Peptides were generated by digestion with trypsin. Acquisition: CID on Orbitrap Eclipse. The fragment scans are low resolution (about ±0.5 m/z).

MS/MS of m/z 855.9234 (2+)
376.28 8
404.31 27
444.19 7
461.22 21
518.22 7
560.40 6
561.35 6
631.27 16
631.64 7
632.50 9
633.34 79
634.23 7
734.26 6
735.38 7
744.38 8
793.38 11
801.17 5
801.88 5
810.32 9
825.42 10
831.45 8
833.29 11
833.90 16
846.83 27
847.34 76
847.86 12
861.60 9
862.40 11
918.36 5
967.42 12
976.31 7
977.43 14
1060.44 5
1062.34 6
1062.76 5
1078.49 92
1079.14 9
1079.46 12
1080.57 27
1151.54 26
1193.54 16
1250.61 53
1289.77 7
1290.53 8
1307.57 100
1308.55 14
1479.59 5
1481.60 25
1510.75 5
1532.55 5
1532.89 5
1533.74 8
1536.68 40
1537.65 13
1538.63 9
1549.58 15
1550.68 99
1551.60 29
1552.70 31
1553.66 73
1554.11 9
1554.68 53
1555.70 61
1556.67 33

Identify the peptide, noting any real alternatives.
(tmtpro)-VNDC(cam)SSIAVGNDR
How sure: almost certain, 99%
Could also be: n/a

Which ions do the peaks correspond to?
m/z 376.28: a1
m/z 404.31: b1
m/z 444.19: y4-NH3
m/z 461.22: y4
m/z 518.22: b2
m/z 560.40: y5
m/z 631.27: y6
m/z 633.34: b3
m/z 634.23: b3 iso1
m/z 744.38: y7
m/z 793.38: b4
m/z 831.45: y8
m/z 847.34: parent-H2O++
m/z 862.40: b5-H2O
m/z 918.36: y9
m/z 967.42: b6
m/z 1060.44: y10-H2O
m/z 1078.49: y10
m/z 1080.57: b7
m/z 1151.54: b8
m/z 1193.54: y11
m/z 1250.61: b9
m/z 1289.77: b10-H2O
m/z 1307.57: y12
m/z 1308.55: y12 iso1
m/z 1536.68: b12
m/z 1537.65: b12 iso1

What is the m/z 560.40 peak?
At m/z 560.40: y5, corresponding to the last 5 residues (VGNDR), charge 1+.